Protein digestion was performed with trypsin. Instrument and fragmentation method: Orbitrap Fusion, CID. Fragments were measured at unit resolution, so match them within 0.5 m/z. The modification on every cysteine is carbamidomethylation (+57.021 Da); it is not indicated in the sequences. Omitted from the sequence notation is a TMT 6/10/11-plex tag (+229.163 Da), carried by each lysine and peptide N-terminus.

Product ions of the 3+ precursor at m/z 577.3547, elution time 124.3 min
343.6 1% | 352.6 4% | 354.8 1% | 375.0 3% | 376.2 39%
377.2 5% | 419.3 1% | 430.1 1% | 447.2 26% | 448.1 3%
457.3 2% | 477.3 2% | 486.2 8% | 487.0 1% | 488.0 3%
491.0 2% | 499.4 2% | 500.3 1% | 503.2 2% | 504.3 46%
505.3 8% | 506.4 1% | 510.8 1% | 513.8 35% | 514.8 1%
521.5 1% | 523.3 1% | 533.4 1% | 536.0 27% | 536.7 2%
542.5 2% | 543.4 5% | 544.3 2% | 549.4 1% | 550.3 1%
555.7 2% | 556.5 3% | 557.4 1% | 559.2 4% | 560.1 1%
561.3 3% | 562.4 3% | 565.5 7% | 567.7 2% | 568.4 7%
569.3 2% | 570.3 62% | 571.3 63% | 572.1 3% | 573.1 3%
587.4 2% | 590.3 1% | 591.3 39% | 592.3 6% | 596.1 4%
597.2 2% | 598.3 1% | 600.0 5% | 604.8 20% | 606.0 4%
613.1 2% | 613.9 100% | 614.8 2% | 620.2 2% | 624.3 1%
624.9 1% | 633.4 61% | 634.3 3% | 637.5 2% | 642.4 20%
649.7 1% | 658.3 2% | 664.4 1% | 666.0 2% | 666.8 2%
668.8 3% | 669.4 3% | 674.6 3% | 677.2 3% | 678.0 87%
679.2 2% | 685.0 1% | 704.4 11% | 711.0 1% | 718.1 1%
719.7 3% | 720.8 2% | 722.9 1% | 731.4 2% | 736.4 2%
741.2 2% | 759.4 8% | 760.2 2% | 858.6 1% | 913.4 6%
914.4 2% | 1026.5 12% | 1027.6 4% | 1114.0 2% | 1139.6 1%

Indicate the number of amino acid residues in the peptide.
Peptide length = 13 residues.

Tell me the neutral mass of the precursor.
The value is 1729.042 Da, the product of (m/z − 1.00728) and 3.

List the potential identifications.
- SIIDTPGILSGAK 0.99

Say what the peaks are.
376.2 -> y1, 447.2 -> y2, 504.3 -> y3, 591.3 -> y4, 704.4 -> y5, 536.7 -> y9++, 543.4 -> b3, 759.4 -> b5, 913.4 -> b7, 1026.5 -> b8, 513.8 -> b8++, 570.3 -> b9++, 613.9 -> b10++, 642.4 -> b11++, 678.0 -> b12++, 604.8 -> b10-H2O++, 633.4 -> b11-H2O++, 731.4 -> a5, 571.3 -> precursor-H2O+++, 377.2 -> y1 M+1, 505.3 -> y3 M+1, 544.3 -> b3 M+1, 592.3 -> y4 M+1, 760.2 -> b5 M+1, 914.4 -> b7 M+1, 1027.6 -> b8 M+1